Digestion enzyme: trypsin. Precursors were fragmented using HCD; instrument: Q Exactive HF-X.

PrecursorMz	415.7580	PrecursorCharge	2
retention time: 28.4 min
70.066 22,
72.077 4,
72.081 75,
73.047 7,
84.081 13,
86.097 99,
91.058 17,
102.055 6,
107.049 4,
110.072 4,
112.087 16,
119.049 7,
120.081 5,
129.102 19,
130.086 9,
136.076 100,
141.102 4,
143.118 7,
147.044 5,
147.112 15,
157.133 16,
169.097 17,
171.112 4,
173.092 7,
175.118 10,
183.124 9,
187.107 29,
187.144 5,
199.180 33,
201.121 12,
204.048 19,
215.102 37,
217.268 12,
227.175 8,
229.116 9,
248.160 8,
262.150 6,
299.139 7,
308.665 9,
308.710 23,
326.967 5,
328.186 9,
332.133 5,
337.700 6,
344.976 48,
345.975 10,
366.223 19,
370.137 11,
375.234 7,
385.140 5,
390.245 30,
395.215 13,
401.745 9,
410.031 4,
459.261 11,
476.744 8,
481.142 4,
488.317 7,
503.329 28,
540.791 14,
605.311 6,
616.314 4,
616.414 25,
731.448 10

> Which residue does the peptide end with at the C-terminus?
K, that is, lysine.

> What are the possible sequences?
1) VDLLSRK, probability 95%

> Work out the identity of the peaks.
V immonium at 72.081, K-NH3 immonium at 84.081, L/I immonium at 86.097, R-NH3 immonium at 112.087, y1-H2O at 129.102, y1-NH3 at 130.086, y1 at 147.112, a2 at 187.107, internal LL-CO at 199.180, internal LS at 201.121, b2 at 215.102, internal LL at 227.175, internal DL at 229.116, y5++ at 308.710, b3 at 328.186, y6++ at 366.223, y3 at 390.245, y4 at 503.329, y5 at 616.414

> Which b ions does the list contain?
b2 and b3.

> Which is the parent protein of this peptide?
E3 ubiquitin-protein ligase BRE1A (Rnf20, Q5DTM8), residues 199 to 205 (other genes whose proteins hold it: 1).

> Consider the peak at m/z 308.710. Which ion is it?
m/z 308.710, ion y5++, the last 5 residues (LLSRK), charge 2+.

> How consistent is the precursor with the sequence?
That is an error of -0.8 ppm, since the calculated m/z is 415.7584.